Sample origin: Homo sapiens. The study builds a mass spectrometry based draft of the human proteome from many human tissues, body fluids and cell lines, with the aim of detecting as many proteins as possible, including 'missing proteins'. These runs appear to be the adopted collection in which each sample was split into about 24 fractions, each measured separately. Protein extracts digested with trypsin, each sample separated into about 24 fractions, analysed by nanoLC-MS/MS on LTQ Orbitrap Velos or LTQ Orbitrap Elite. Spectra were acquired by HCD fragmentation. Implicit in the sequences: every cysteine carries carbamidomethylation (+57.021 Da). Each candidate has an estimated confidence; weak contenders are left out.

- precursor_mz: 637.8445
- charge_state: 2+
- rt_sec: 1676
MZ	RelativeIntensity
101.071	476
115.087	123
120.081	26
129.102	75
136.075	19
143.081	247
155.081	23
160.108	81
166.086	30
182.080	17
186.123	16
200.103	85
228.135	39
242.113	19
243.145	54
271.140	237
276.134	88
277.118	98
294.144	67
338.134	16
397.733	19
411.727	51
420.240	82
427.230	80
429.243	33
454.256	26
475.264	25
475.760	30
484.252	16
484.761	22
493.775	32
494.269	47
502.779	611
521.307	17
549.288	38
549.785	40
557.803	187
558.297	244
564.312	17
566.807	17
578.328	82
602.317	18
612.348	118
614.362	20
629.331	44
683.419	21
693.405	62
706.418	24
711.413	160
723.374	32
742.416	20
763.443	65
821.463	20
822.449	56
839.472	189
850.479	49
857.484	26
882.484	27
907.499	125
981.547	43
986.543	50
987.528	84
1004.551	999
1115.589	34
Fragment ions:
m/z 166.086: y1+ +F
m/z 294.144: y2+ +Q
m/z 521.307: y4+ +KV
m/z 578.328: y5+ +G
m/z 706.418: y6+ +K
m/z 763.443: y7+ +G
m/z 850.479: y8+ +S
m/z 907.499: y9+ +G
m/z 454.256: y9++
m/z 1004.551: y10+ +P
m/z 502.779: y10++
m/z 566.807: y11++ +Q
m/z 143.081: b2+ +AA
m/z 271.140: b3+ +Q
m/z 882.484: b10+
m/z 981.547: b11+ +V
m/z 276.134: y2-H2O+
m/z 277.118: y2-NH3+
m/z 986.543: y10-H2O+
m/z 987.528: y10-NH3+
m/z 493.775: y10-H2O++
m/z 494.269: y10-NH3++
m/z 1115.589: y11-NH3+
m/z 557.803: y11-H2O++
m/z 558.297: y11-NH3++
m/z 115.087: a2+
m/z 243.145: a3+
m/z 629.331: prec-NH3++
m/z 155.081: PG internal
m/z 186.123: GK internal
m/z 200.103: AQ internal
m/z 228.135: VQ internal
m/z 242.113: PGS internal
m/z 427.230: PGSGK internal
m/z 484.252: PGSGKG internal
m/z 101.071: immonium Q
m/z 120.081: immonium F
Top candidate: AAQPGSGKGKVQF, probability 99%
PTMs: none | Chemical formula: C56H91N17O17 | Theoretical neutral mass: 1273.6779 Da | Precursor mass error: -2.7 ppm | Intensity explained: 78% | Protein: Lupus La protein (SSB, P05455) | Residues: 345-357 | Taxon: Homo sapiens